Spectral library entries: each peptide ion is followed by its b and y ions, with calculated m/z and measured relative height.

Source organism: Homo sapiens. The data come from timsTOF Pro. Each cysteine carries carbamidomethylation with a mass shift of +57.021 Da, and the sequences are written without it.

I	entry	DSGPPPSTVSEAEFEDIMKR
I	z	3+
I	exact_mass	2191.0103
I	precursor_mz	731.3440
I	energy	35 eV
peak_mz	Height	Ion
434.254	697	y3
454.193	534	b5
547.338	302	y4
662.365	569	y5
791.408	569	y6
821.393	999	y14++
869.919	697	y15++
918.446	720	y16++
938.476	976	y7
$$$$

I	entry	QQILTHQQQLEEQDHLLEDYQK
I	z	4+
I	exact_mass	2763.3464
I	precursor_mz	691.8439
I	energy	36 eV
peak_mz	Height	Ion
438.235	363	y3
553.262	999	y4
644.812	802	y10++
682.304	310	y5
773.855	779	y12++
795.388	681	y6
830.397	689	y13++
849.458	553	b7
908.472	507	y7
$$$$

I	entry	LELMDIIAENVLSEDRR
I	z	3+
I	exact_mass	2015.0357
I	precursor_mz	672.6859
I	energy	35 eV
peak_mz	Height	Ion
331.220	309	y2
356.218	705	b3
446.247	542	y3
494.762	684	y8++
559.283	426	y9++
575.290	188	y4
594.802	999	y10++
602.285	396	b5
651.344	588	y11++
707.886	421	y12++
715.370	183	b6
765.400	979	y13++
775.406	426	y6
830.920	614	y14++
887.462	472	y15++
951.983	416	y16++
1117.560	249	y9
$$$$

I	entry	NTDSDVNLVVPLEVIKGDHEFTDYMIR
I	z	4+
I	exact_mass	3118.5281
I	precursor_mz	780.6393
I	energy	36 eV
peak_mz	Height	Ion
216.098	577	b2
419.243	466	y3
533.184	584	b5
582.307	681	y4
606.279	666	y9++
632.252	474	b6
692.304	859	y11++
697.334	814	y5
746.295	910	b7
756.351	955	y12++
798.381	296	y6
812.893	451	y13++
859.379	474	b8
862.427	792	y14++
926.949	400	y15++
945.450	511	y7
958.448	607	b9
983.491	710	y16++
1032.017	999	y17++
1081.551	400	y18++
1131.085	755	y19++
1187.627	555	y20++
1211.551	192	y9
1383.600	370	y11
$$$$

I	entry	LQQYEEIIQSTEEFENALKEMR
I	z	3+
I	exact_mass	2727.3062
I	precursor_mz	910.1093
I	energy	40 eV
peak_mz	Height	Ion
242.150	694	b2
306.159	420	y2
370.208	442	b3
435.202	412	y3
533.272	999	b4
662.314	534	b5
676.381	503	y5
748.856	816	y12++
791.357	282	b6
792.372	503	y13++
856.401	732	y14++
904.441	663	b7
912.943	320	y15++
969.485	610	y16++
990.504	610	y8
1034.007	930	y17++
1098.528	381	y18++
1180.060	785	y19++
1244.089	694	y20++
1266.615	679	y10
$$$$

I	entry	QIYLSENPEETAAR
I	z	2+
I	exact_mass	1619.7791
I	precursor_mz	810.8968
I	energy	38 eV
peak_mz	Height	Ion
405.213	999	b3
418.241	425	y4
518.297	451	b4
547.283	438	y5
605.329	445	b5
676.326	374	y6
734.372	135	b6
773.379	857	y7
887.422	857	y8
1016.464	180	y9
1103.496	567	y10
1216.580	64	y11
1379.644	64	y12
$$$$

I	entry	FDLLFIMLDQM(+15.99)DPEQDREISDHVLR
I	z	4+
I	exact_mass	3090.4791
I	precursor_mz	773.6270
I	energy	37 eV
peak_mz	Height	Ion
376.187	686	b3
524.330	724	y4
562.812	610	y9++
636.339	640	b5
684.355	862	y11++
748.876	564	y12++
749.423	503	b6
797.403	541	y13++
854.916	595	y14++
880.464	442	b7
968.516	999	y8
992.463	724	y16++
1049.977	412	y17++
1228.581	519	y20++
$$$$

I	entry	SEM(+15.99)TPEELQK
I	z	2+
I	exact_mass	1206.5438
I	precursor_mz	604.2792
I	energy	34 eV
peak_mz	Height	Ion
364.117	652	b3
517.298	631	y4
646.341	620	y5
743.393	747	y6
844.441	704	y7
991.477	999	y8
$$$$

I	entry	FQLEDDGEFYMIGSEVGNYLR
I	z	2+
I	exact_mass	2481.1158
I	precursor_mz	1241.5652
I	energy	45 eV
peak_mz	Height	Ion
276.134	490	b2
288.203	261	y2
451.266	297	y3
622.331	478	y5
633.288	297	b5
721.399	217	y6
748.315	317	b6
850.442	173	y7
934.379	285	b8
937.474	209	y8
994.495	999	y9
1081.447	189	b9
1107.579	461	y10
1238.620	289	y11
1244.511	124	b10
1375.551	209	b11
1401.683	177	y12
1488.635	148	b12
$$$$

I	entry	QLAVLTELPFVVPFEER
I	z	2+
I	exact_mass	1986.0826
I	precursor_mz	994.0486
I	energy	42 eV
peak_mz	Height	Ion
313.187	275	b3
412.255	301	b4
433.204	400	y3
525.340	231	b5
580.273	206	y4
626.387	360	b6
677.325	999	y5
755.430	330	b7
776.394	287	y6
868.514	187	b8
965.567	213	b9
1022.531	562	y8
1119.583	349	y9
1232.667	195	y10
1310.772	37	b12
1361.710	209	y11
1462.758	140	y12
$$$$

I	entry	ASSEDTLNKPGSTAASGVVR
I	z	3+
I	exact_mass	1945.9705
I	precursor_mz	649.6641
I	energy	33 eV
peak_mz	Height	Ion
430.277	496	y4
501.272	801	y11++
517.309	450	y5
565.320	412	y12++
588.346	999	y6
622.341	877	y13++
659.383	366	y7
704.310	244	b7
760.431	366	y8
786.921	633	y16++
847.463	503	y9
851.442	488	y17++
894.958	473	y18++
1001.537	823	y11
$$$$

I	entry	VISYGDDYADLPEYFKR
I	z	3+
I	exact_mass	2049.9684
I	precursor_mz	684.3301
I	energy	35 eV
peak_mz	Height	Ion
420.224	999	y6++
450.282	926	y3
476.766	542	y7++
534.280	390	y8++
613.346	238	y4
708.843	231	y11++
742.388	262	y5
794.868	426	y13++
839.441	518	y6
913.394	140	b8
919.915	524	y15++
952.525	554	y7
1067.552	505	y8
1138.589	329	y9
$$$$

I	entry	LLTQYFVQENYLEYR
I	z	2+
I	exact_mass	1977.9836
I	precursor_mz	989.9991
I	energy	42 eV
peak_mz	Height	Ion
227.175	919	b2
338.182	528	y2
456.282	735	b4
467.225	459	y3
580.309	838	y4
619.345	941	b5
743.372	953	y5
766.413	655	b6
857.415	850	y6
865.482	505	b7
986.458	896	y7
1114.516	999	y8
1213.585	505	y9
1360.653	723	y10
1523.717	643	y11
$$$$

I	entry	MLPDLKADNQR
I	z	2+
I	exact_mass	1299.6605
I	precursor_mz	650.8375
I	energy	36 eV
peak_mz	Height	Ion
570.296	953	b5
603.284	999	y5
731.379	930	y6
844.464	712	y7
959.490	873	y8
1056.543	230	y9
1126.556	987	b10
$$$$